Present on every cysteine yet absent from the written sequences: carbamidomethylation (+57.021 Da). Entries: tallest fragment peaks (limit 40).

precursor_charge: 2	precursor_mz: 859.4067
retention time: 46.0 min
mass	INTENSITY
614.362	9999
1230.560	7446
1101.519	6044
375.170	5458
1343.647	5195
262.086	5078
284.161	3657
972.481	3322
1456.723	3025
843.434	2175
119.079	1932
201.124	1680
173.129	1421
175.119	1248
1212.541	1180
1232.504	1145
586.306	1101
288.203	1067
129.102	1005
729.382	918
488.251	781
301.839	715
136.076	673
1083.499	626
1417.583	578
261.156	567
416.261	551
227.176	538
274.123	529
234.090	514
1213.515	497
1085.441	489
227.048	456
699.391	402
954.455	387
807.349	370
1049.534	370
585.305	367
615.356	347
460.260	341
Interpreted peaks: 175.119 y1 +R, 288.203 y2 +L, 416.261 y3 +Q, 614.362 y5 +PT, 729.382 y6 +D, 843.434 y7 +N, 972.481 y8 +E, 1101.519 y9 +Q[+0.9840], 1230.560 y10 +E, 1343.647 y11 +L, 1456.723 y12 +L, 262.086 b2 +TC, 375.170 b3 +L, 488.251 b4 +L, 954.455 y8-H2O, 1083.499 y9-H2O, 1212.541 y10-H2O, 234.090 a2, 460.260 a4, 227.176 internal-LL, 274.123 internal-CL
Rank 1: TCLLEQ[+0.9840]ENDPTQLR
Estimated confidence: high, 99%
Also possible: nothing close
Modified residues: deamidation on Q6
Molecular formula: C70H116N20O28S
Precursor mass error: -0.0 ppm
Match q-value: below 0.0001
From protein: Biotin carboxylase (SMACR_09567, A0A8S8ZG96)
Taxon: Sordaria macrospora
Measured neutral mass: 1716.799 Da

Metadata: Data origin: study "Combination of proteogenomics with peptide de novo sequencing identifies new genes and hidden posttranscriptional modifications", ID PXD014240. The sample derives from Sordaria macrospora. The sample: strain: R19027 (wild type); genotype: wild type; genome: PRJNA391581; material: mycelium; time: 7 days; medium: BMM liquid medium; method: trypsin digestion, pH 8. Proteins were cut into peptides with trypsin.